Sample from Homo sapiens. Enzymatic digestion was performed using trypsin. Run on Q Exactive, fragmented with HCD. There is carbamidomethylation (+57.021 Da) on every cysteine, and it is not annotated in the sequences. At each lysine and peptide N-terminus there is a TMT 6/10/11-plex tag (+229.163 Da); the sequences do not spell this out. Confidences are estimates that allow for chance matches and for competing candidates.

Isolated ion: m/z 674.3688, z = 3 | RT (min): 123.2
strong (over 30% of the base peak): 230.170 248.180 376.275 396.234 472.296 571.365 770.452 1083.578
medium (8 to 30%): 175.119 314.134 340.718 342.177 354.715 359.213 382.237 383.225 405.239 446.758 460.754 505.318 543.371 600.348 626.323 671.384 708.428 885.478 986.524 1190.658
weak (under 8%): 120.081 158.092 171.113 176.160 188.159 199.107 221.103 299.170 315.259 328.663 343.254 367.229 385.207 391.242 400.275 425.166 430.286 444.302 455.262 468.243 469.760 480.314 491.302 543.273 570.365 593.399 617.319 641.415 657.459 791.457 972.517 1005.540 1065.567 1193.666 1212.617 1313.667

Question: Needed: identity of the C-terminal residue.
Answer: Residue: arginine (R).

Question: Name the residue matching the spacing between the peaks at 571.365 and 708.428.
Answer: They sit 137.063 apart, and that matches histidine (H) (residue mass 137.059).

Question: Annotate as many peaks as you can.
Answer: {"175.119": "y1 +R", "600.348": "y5", "671.384": "y6 +A", "770.452": "y7 +V", "885.478": "y8 +D", "986.524": "y9 +T", "1083.578": "y10 +P", "1212.617": "y11 +E", "1313.667": "y12 +T", "359.213": "b1 +E", "472.296": "b2 +L", "571.365": "b3 +V", "708.428": "b4 +H", "354.715": "b4(2+)", "405.239": "b5(2+) +T", "469.760": "b6(2+) +E", "626.323": "b9(2+) +PTD", "158.092": "y1-17", "342.177": "y3-17", "455.262": "y4-17", "1065.567": "y10-18", "791.457": "b5-18", "396.234": "b5-18(2+)", "460.754": "b6-18(2+)", "617.319": "b9-18(2+)", "444.302": "a2", "543.371": "a3", "171.113": "internal VA", "199.107": "internal PT", "299.170": "internal VAQ", "314.134": "internal PTD", "230.170": "intact tag"}

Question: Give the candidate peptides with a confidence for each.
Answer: ELVHTEPTDVAQLPSR
Est. probability: 99%

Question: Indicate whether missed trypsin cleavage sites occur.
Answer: No, none.

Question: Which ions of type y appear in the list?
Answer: y1, y5, y6, y7, y8, y9, y10, y11 and y12.

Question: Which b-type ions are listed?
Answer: b1, b2, b3, b4, b5, b6 and b9.